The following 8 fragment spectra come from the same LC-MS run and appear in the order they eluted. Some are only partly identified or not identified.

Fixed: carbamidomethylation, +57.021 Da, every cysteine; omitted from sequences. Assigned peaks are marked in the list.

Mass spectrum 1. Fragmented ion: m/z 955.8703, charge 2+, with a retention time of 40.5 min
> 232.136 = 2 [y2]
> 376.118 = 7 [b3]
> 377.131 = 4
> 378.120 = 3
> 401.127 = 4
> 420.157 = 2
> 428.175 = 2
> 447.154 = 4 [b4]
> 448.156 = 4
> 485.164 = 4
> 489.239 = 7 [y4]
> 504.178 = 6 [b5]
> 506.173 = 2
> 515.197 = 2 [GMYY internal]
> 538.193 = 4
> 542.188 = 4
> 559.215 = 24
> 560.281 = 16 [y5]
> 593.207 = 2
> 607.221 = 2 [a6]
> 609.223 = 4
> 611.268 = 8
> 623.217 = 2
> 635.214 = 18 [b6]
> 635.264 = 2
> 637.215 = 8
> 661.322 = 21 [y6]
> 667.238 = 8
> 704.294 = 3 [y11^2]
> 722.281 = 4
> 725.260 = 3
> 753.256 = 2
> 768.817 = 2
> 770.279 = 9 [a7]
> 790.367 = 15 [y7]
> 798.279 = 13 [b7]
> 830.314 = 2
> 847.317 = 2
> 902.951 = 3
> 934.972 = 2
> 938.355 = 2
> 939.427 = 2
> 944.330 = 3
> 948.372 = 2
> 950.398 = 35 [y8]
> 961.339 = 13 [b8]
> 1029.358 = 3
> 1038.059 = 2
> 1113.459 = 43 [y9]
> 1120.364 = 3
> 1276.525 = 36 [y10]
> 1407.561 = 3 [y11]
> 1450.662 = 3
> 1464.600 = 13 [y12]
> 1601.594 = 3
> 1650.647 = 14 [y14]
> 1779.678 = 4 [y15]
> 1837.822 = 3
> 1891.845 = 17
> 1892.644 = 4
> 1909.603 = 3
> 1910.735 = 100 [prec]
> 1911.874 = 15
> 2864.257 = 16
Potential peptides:
  MEDAGMYYCETAEQGR 0.99
Mods: only the fixed ones; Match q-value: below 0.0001; Order not fixed by the main ion series: E13-Q14, G15-R16

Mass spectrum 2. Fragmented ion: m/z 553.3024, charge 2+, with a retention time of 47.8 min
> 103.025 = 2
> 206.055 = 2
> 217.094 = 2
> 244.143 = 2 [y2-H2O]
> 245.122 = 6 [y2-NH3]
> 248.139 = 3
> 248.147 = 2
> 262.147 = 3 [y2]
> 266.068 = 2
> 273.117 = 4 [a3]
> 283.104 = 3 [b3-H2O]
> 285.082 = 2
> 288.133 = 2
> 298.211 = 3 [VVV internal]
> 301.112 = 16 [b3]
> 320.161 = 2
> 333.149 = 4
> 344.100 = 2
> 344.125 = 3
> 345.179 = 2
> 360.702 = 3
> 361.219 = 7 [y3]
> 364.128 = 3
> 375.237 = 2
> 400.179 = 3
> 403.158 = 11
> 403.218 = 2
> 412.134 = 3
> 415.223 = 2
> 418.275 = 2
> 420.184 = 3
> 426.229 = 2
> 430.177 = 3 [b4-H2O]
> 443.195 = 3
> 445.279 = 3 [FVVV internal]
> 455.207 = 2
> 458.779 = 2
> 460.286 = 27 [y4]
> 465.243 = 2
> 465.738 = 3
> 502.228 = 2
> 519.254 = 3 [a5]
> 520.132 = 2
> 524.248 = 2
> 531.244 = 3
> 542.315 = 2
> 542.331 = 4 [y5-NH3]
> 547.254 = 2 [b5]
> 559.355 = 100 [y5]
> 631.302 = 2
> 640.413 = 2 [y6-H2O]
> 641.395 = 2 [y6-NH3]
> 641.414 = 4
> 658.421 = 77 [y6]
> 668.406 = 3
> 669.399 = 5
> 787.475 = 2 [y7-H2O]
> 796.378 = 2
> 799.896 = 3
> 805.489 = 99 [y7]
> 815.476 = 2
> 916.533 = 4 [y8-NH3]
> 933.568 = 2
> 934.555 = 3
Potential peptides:
  DGQFVVVVSR 0.99
Mods: none; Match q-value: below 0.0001; Order not fixed by the main ion series: D1-Q3, S9-R10

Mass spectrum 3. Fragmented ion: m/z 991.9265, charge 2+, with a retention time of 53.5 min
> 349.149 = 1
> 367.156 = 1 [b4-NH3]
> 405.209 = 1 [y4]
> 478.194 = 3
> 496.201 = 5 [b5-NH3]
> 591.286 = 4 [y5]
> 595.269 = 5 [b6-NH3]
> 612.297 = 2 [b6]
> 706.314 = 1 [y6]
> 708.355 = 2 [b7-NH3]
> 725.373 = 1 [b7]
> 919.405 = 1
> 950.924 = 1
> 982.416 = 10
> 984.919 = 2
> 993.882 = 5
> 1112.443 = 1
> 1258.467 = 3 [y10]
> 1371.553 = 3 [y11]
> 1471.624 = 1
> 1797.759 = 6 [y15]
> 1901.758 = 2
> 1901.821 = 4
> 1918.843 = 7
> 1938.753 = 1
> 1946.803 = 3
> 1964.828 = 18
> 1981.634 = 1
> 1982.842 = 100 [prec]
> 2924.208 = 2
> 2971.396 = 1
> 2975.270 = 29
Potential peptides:
  QGPTEVLM(+15.99)EM(+15.99)EDWSGNK 0.90
Mods: oxidation on M8 and oxidation on M10; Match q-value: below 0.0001; Order not fixed by the main ion series: Q1-G2, P3-V6, M8-E11, S14-K17

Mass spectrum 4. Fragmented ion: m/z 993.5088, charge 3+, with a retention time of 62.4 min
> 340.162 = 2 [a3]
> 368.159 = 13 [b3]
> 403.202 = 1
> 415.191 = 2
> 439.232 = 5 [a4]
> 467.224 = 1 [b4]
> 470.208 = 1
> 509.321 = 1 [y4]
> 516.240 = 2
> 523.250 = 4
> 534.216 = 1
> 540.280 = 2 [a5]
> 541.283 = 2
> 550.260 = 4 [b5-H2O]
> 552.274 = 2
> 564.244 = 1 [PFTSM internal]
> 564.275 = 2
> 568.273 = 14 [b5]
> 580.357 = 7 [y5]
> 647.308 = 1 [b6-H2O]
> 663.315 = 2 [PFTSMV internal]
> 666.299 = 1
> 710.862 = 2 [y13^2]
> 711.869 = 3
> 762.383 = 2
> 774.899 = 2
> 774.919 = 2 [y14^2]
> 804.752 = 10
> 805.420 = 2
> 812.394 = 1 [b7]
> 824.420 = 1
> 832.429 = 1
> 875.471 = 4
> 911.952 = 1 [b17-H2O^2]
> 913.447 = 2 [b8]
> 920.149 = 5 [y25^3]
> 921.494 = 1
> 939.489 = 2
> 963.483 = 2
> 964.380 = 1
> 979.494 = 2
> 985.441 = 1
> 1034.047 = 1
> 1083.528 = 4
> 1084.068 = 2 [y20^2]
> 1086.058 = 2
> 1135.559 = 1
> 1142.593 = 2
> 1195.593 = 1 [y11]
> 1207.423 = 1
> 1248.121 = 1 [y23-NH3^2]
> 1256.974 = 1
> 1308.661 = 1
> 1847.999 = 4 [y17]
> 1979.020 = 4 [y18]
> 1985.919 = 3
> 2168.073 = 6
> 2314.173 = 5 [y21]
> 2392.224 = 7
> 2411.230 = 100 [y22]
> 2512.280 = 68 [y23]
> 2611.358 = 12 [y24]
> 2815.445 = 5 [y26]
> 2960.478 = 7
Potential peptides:
  YGFVTPFTSMVVTKPQGEDSQVAHKPK 0.99
Mods: none; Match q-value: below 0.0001; Order not fixed by the main ion series: V11-T13, P15-Q16, G17-V22, H24-K27

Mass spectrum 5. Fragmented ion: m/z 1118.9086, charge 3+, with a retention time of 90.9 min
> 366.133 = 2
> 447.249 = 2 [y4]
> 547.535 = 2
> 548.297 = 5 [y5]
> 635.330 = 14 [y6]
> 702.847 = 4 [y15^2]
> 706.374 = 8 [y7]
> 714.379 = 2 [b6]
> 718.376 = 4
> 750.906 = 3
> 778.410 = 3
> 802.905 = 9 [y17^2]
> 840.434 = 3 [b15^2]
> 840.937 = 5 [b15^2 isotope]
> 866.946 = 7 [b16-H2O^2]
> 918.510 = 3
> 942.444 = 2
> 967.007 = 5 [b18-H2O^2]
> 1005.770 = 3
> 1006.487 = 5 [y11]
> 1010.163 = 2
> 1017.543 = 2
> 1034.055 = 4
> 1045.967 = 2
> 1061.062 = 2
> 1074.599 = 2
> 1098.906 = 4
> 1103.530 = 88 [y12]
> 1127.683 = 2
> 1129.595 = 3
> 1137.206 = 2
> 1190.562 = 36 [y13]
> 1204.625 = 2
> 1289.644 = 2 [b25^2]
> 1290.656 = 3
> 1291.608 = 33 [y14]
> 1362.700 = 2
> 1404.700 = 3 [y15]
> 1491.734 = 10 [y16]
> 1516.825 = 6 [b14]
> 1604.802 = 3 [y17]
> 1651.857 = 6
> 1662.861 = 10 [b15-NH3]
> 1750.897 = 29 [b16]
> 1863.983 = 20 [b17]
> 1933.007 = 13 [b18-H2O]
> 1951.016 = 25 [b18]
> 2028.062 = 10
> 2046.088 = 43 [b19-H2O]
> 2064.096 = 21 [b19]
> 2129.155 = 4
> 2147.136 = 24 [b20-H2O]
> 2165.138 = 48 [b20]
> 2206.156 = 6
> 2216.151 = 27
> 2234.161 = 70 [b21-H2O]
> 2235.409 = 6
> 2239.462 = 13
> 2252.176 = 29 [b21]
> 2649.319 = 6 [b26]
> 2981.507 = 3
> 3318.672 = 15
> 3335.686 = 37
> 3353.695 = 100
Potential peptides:
  LDSLERPFAVSITSYALSLTSPGGDAASTAQTK 0.90
Mods: none; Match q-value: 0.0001; Order not fixed by the main ion series: L1-R6, P7-S14, G23-D25, A30-K33

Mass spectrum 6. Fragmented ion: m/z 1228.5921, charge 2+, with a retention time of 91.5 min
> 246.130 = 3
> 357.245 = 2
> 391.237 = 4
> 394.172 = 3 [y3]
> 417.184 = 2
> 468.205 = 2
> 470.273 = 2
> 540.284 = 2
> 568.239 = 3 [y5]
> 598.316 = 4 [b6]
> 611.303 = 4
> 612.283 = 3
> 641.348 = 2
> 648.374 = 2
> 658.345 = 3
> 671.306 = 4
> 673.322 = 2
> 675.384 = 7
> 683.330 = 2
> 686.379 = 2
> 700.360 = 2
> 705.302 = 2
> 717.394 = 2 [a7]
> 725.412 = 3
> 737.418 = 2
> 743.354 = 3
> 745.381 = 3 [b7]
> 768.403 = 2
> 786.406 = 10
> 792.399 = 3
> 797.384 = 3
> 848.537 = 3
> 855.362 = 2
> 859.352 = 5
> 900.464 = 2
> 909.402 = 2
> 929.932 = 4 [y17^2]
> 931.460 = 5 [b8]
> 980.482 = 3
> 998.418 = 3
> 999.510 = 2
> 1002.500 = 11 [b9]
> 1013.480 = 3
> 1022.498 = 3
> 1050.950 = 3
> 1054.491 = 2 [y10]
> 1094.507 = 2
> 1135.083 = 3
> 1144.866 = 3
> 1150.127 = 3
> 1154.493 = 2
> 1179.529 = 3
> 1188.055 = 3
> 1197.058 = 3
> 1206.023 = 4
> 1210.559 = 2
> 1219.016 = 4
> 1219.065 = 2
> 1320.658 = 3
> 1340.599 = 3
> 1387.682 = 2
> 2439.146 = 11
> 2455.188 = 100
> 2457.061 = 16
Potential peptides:
  DQILGAFWAGETLSLNTASSSCK 0.90
Mods: only the fixed ones; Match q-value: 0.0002; Order not fixed by the main ion series: D1-A6, G10-L13, S14-A18, S21-K23

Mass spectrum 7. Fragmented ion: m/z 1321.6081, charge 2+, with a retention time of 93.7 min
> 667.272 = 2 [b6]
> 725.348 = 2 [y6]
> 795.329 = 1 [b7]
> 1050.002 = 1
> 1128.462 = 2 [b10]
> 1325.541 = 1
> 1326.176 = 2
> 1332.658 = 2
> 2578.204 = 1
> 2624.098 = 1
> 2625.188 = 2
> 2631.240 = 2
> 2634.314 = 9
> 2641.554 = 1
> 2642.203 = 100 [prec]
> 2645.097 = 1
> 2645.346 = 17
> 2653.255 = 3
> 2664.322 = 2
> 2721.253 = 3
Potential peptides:
  EGM(+15.99)LGYQFDAPFVFAEVNSDVYK 0.60

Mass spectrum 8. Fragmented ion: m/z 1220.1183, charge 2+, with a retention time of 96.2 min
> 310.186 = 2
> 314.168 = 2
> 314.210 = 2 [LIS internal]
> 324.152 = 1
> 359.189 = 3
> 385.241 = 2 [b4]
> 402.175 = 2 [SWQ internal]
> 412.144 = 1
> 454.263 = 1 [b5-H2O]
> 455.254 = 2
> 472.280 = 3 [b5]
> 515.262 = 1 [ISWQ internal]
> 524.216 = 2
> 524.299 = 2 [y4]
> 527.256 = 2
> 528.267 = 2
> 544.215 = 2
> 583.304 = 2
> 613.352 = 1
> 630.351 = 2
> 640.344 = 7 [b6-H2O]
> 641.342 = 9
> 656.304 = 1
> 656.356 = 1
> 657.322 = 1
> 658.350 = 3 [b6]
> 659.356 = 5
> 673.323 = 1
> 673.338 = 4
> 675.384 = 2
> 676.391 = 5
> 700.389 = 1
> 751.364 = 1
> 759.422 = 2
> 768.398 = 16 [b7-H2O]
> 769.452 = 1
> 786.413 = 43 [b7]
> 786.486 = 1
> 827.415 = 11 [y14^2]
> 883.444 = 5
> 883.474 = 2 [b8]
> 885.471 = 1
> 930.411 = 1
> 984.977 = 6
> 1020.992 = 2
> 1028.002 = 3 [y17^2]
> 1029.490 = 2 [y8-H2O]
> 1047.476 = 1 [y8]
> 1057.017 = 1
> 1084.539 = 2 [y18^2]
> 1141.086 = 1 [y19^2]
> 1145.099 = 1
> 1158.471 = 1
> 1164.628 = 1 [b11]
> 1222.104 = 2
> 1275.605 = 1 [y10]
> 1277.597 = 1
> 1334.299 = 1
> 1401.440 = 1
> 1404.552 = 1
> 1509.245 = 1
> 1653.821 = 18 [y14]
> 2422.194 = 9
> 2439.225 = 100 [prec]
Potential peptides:
  SALISWQPPIADIDNYMLTYK 0.95
Mods: none; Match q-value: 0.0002; Order not fixed by the main ion series: S1-A2, P9-A11, D12-I13, D14-M17, L18-K21

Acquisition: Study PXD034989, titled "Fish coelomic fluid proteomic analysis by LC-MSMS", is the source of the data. Protease: trypsin. The measurements were made on timsTOF Pro.